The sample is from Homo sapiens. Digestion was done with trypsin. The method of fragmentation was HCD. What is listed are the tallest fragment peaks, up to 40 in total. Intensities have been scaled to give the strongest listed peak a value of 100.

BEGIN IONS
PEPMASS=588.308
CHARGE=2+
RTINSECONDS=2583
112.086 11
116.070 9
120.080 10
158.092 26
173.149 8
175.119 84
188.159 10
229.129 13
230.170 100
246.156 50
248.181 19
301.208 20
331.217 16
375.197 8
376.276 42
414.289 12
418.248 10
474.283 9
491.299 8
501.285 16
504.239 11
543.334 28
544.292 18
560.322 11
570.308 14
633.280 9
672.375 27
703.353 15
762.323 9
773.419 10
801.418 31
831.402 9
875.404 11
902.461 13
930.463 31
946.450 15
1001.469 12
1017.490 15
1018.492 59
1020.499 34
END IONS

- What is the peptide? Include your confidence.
  [TMT6plex]-AIEEEEAR
Confidence: 99%

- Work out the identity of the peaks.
  immonium R-NH3 at 112.086, y1-NH3 at 158.092, y1 at 175.119, y2-NH3 at 229.129, whole tag at 230.170, y2 at 246.156, b1 at 301.208, y3 at 375.197, b2 at 414.289, y4 at 504.239, b3 at 543.334, y5 at 633.280, b4 at 672.375, y6 at 762.323, a5 at 773.419, b5 at 801.418, y7 at 875.404, a6 at 902.461, b6 at 930.463

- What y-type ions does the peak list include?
  y1, y2, y3, y4, y5, y6 and y7.

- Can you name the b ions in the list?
  b1, b2, b3, b4, b5 and b6.

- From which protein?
  Centrosomal protein of 164 kDa (CEP164, Q9UPV0), residues 654 to 661.